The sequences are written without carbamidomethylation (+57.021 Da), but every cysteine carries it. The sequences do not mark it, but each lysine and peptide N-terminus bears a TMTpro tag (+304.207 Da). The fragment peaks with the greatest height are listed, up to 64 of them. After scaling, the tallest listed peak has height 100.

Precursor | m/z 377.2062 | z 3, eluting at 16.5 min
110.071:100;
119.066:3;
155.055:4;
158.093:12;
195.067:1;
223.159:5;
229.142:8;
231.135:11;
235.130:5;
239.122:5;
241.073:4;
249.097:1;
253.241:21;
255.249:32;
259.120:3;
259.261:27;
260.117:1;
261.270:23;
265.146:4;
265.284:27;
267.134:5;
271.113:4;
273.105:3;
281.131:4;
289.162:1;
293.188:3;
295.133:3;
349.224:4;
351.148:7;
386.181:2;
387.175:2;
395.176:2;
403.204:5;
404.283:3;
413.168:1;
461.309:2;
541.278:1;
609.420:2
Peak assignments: 289.16 -> y3 +GGR; 403.20 -> y4 +N; 404.28 -> b1 +V; 461.31 -> b2 +G; 158.09 -> y1-NH3; 386.18 -> y4-NH3; 110.07 -> immonium H
Top candidate: VGEHNGGR - confident
Molecular formula: C40[13C]7H77N15[15N]2O15; Calculated monoisotopic mass: 1128.5961 Da; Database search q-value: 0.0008; Observed mass: 1128.597 Da

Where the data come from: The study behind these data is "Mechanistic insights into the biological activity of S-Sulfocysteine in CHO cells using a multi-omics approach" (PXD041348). Species: Cricetulus griseus. Experimental condition: run type: fraction series; strain: CHO-K1 GS; material: cells; extract: tryptic peptides, high pH reversed-phase fraction; fraction: fraction 1. Peptides were produced with trypsin as the protease. Note that the instrument was timsTOF Pro.